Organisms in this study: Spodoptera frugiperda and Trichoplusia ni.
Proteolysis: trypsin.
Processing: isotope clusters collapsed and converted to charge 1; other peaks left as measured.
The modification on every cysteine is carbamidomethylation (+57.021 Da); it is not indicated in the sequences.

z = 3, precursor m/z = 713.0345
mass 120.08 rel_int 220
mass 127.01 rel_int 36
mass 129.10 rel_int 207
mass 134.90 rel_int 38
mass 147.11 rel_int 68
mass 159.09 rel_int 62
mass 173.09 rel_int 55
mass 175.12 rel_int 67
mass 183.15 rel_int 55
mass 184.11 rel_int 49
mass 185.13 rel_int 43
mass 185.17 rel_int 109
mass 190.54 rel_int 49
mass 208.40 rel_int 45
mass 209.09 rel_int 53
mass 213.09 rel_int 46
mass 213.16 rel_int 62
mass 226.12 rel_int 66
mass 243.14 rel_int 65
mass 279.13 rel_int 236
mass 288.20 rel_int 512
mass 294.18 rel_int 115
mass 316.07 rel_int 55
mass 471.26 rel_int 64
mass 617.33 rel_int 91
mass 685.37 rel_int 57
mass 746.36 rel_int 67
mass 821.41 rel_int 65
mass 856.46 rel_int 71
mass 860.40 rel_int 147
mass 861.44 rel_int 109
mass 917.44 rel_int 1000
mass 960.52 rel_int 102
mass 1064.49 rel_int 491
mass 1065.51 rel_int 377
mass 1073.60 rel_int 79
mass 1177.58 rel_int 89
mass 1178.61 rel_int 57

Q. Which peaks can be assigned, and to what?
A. 175.12 = y1 | 288.20 = y2 | 617.33 = y5 | 746.36 = y6 | 860.40 = y7 | 917.44 = y8 | 1064.49 = y9 | 1177.58 = y10 | 243.14 = b2 | 471.26 = b4 | 861.44 = b7 | 960.52 = b8 | 1073.60 = b9 | 226.12 = b2-NH3 | 185.17 = internal-VL-CO | 213.16 = internal-VL | 120.08 = imm F

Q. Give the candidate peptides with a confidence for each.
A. NKLDKFDVLFGNEDVDLR
Confidence: 0.99

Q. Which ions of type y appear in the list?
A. y1, y2, y5, y6, y7, y8, y9 and y10.

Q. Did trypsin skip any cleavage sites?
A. 2; cleavage was missed after K2 and K5.